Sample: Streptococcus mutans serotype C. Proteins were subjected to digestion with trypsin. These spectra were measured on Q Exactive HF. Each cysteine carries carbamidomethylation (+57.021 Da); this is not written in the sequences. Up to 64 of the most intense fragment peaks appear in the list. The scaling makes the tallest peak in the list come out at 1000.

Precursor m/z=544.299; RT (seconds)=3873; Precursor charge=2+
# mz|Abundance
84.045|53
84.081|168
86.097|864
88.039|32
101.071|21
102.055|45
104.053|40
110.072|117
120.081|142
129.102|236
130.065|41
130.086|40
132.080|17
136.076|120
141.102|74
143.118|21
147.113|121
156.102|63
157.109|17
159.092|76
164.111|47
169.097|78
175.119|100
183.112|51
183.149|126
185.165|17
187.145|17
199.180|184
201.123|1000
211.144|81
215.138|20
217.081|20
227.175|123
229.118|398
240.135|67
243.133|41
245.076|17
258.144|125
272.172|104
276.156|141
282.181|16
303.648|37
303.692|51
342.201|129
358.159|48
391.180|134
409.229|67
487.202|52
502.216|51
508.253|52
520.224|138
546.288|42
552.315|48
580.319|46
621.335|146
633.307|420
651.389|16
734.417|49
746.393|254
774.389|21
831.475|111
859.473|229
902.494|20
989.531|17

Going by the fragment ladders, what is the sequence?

The precursor is at m/z 544.299, its charge is 2+, and its neutral mass is 1086.583 Da.

The y ladder begins at 19.018 (water plus a proton) and is read from the C-terminus:
y1 147.113: +128.095 = K
y2 276.156: +129.043 = E
y3 391.180: +115.024 = D
y4 520.224: +129.044 = E
y5 633.307: +113.083 = L/I
y6 746.393: +113.086 = L/I
y7 859.473: +113.080 = L/I
From the last y ion up to MH+: 228.12 = a gap consistent with D + L/I, or E + V

b-ion series, N-terminus onward, starting at 1.007 (a proton):
b2 229.118: +228.111 = a gap consistent with D + L/I, or E + V, or M + P
b3 342.201: +113.083 = L/I

That gives [gap 228.111]LLLEDEK; these steps do not settle the rest. Each L may be isoleucine.

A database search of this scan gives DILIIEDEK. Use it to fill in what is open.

228.111 = DI (calculated 228.111)
Total: 1086.581 Da calculated, 1086.583 Da from the precursor.

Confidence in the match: 99%
Fragment ions: {"E-H2O immonium": 84.045, "K-NH3 immonium": 84.081, "L/I immonium": 86.097, "a1": 88.039, "E immonium": 102.055, "y1-H2O": 129.102, "y1-NH3": 130.086, "y1": 147.113, "int IL-CO": 199.180, "a2": 201.123, "int IE-CO": 215.138, "int ED-CO": 217.081, "int IL": 227.175, "b2": 229.118, "int IE": 243.133, "int ED": 245.076, "y2-H2O": 258.144, "y2": 276.156, "b3": 342.201, "int IED": 358.159, "y3": 391.180, "int IEDE": 487.202, "y4-H2O": 502.216, "y4": 520.224, "y5": 633.307, "y6": 746.393, "y7": 859.473}